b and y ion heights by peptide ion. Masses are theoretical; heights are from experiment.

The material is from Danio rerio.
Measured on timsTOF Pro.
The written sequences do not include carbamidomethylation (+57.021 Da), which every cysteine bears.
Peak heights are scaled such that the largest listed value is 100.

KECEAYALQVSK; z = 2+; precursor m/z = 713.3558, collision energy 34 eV
234.145,100% [y2] 258.145,60% [b2] 333.213,67% [y3] 418.175,44% [b3] 461.272,48% [y4] 547.218,64% [b4]
574.356,16% [y5] 618.255,54% [b5] 645.393,24% [y6] 781.319,12% [b6] 808.456,59% [y7] 852.356,32% [b7]
879.493,18% [y8] 965.440,26% [b8] 1008.536,66% [y9] 1093.498,24% [b9] 1168.567,49% [y10] 1192.567,27% [b10]
1297.609,28% [y11]

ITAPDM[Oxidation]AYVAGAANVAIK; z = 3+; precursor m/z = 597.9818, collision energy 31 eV
260.197,81% [y2] 331.234,74% [y3] 407.743,45% [y9(2+)] 430.302,26% [y4] 498.256,14% [b5] 544.345,30% [y5]
615.382,81% [y6] 645.291,94% [b6] 686.420,51% [y7] 716.328,16% [b7] 743.441,68% [y8] 753.885,100% [y15(2+)]
814.478,78% [y9] 879.392,13% [b8] 913.547,30% [y10] 978.460,55% [b9] 1049.497,13% [b10]

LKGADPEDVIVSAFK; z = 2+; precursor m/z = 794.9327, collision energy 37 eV
242.186,7% [b2] 294.181,16% [y2] 299.208,7% [b3] 365.218,8% [y3] 370.245,32% [b4] 452.250,48% [y4]
485.272,100% [b5] 551.319,23% [y5] 582.325,12% [b6] 664.403,35% [y6] 711.367,4% [b7] 763.471,14% [y7]
826.394,20% [b8] 878.498,7% [y8] 925.463,8% [b9] 1007.541,9% [y9] 1038.547,8% [b10] 1104.594,25% [y10]
1137.615,16% [b11] 1219.620,14% [y11] 1224.647,3% [b12] 1290.658,3% [y12] 1295.684,4% [b13] 1347.679,15% [y13]

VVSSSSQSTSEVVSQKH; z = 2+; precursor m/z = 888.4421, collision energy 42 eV
284.172,17% [y2] 286.176,12% [b3] 373.208,29% [b4] 412.230,13% [y3] 460.240,34% [b5] 499.262,100% [y4]
547.272,39% [b6] 598.331,52% [y5] 675.331,34% [b7] 697.399,33% [y6] 762.363,30% [b8] 826.442,20% [y7]
863.411,5% [b9] 913.474,25% [y8] 1014.521,47% [y9] 1079.485,27% [b11] 1101.553,24% [y10] 1178.554,19% [b12]
1229.612,41% [y11] 1277.622,11% [b13] 1316.644,27% [y12] 1364.654,5% [b14] 1403.676,13% [y13]

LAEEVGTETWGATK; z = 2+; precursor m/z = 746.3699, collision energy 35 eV
185.128,64% [b2] 314.171,80% [b3] 319.198,43% [y3] 376.219,39% [y4] 443.214,37% [b4] 542.282,36% [b5]
562.298,28% [y5] 599.304,24% [b6] 663.346,8% [y6] 700.351,8% [b7] 792.389,20% [y7] 829.394,19% [b8]
893.436,100% [y8] 930.441,24% [b9] 950.458,77% [y9] 1049.526,42% [y10] 1178.569,19% [y11] 1307.611,16% [y12]
1378.649,8% [y13]

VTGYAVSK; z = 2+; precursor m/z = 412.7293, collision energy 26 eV
234.145,23% [y2] 258.145,5% [b3] 333.213,18% [y3] 404.250,33% [y4] 492.245,18% [b5] 567.314,12% [y5]
624.335,100% [y6] 725.383,43% [y7]

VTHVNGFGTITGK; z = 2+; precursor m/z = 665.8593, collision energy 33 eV
204.134,8% [y2] 305.182,25% [y3] 338.182,100% [b3] 418.266,4% [y4] 437.251,26% [b4] 519.314,18% [y5]
551.294,17% [b5] 576.335,11% [y6] 608.315,18% [b6] 723.404,21% [y7] 755.383,28% [b7] 780.425,27% [y8]
812.405,11% [b8] 894.468,37% [y9] 913.453,7% [b9] 993.536,17% [y10] 1026.537,4% [b10] 1127.584,3% [b11]
1130.595,16% [y11] 1184.606,17% [b12]

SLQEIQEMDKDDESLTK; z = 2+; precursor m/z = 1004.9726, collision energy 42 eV
248.160,61% [y2] 329.182,67% [b3] 361.245,72% [y3] 448.277,61% [y4] 458.225,42% [b4] 571.309,19% [b5]
577.319,39% [y5] 692.346,52% [y6] 699.367,16% [b6] 807.373,52% [y7] 828.410,100% [b7] 935.468,67% [y8]
959.450,75% [b8] 1050.495,22% [y9] 1074.477,69% [b9]